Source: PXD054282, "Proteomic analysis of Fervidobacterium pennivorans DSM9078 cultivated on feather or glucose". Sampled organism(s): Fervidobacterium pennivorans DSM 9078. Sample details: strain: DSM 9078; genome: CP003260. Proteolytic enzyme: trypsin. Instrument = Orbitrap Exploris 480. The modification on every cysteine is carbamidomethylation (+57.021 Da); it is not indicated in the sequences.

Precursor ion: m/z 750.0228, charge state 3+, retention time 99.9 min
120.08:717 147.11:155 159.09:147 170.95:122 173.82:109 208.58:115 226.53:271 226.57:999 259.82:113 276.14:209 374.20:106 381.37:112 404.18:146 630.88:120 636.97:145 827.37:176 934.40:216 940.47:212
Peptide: DPFFGNQQVFQLFSEWMK
Estimated confidence: 60%
Precursor neutral mass: 2247.047 Da
Fragment annotation:
- immonium F, 120.08
- b8, 934.40
- y7, 940.47
- y6, 827.37
- y1, 147.11
- immonium W, 159.09